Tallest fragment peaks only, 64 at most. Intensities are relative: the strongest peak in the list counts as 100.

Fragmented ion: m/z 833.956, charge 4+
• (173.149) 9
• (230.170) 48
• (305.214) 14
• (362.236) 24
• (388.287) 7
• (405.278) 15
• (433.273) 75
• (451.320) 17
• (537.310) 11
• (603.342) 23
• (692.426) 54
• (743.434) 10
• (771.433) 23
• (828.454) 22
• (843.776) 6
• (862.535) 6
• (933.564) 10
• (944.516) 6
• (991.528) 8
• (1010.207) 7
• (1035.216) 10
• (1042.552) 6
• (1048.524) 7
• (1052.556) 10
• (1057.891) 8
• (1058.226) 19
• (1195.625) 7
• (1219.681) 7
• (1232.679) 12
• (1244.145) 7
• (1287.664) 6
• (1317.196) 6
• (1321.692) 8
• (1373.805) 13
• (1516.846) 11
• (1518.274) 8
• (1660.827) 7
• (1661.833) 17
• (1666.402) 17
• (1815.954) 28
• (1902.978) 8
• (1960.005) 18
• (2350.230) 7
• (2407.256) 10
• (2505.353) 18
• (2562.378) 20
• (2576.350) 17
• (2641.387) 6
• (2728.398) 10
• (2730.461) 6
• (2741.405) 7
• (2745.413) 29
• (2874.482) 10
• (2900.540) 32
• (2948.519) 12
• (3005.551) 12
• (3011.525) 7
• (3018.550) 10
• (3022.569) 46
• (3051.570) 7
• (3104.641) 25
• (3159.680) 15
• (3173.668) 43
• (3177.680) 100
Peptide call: [+304.2071]-GAP[+15.9949]GPAGP[+15.9949]K[+304.2071]GSP[+15.9949]GEAGRP[+15.9949]GEAGLP[+15.9949]GAK[+304.2071]
Confidence: favoured
Precursor neutral mass: 3331.795 Da
Peaks accounted for: 451.320 is y1; 692.426 is y4; 862.535 is y6; 933.564 is y7; 1232.679 is y10; 1516.846 is y13; 1815.954 is y16; 1902.978 is y17; 1960.005 is y18; 2505.353 is y20; 2562.378 is y21; 2730.461 is y23; 2900.540 is y25; 362.236 is b1; 433.273 is b2; 603.342 is b4; 771.433 is b6; 828.454 is b7; 1373.805 is b9; 944.516 is b15^2; 2641.387 is b23; 1042.552 is b17-17^2; 405.278 is a2; 743.434 is a6; 305.214 is whole tag

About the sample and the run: Species: Mus musculus. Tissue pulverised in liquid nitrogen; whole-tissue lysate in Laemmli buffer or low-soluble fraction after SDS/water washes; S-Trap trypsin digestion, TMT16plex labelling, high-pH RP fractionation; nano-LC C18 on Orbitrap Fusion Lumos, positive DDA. The sample: strain: C57BL/6J; genotype: wild type; mixed in run: ages 6, 15, 24 and 30 months. The protein sample was treated with trypsin for digestion. MS used: Orbitrap Fusion Lumos.